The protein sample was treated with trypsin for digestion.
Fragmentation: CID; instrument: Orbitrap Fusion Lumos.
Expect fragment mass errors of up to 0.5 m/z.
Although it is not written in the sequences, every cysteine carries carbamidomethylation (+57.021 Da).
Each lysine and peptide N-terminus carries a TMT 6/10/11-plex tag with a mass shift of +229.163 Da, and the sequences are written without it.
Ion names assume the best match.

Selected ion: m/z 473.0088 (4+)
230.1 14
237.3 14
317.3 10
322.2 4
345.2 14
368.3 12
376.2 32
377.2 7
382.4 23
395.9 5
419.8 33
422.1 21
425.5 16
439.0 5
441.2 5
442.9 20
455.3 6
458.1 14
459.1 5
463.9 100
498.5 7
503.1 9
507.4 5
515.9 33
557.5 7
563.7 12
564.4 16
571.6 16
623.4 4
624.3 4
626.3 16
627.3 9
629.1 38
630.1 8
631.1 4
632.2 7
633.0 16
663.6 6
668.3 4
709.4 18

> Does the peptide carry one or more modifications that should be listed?
No, none to report.

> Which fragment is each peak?
b9^2+ at 629.1; b9^3+ at 419.8; y11^3+ at 515.9; y1 at 376.2; b5^2+ at 382.4; y8^3+ at 422.1; b8^2+ at 571.6; b4 at 626.3; b1 at 345.2; y2^2+ at 237.3; b2 at 458.1; y7^2+ at 563.7; y3^2+ or a1 at 317.3; b7^2+ at 503.1; y1 M+1 at 377.2; y8^2+ at 632.2; y2-H2O at 455.3; b2 M+1 at 459.1; y6^2+ at 507.4; y8-H2O^2+ at 623.4

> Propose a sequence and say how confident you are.
1. DLPAHLQHDCPK (confidence 99%)

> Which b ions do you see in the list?
b1, b2, b4, b5, b7, b8 and b9.

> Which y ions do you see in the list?
y1, y2, y6, y7, y8 and y11.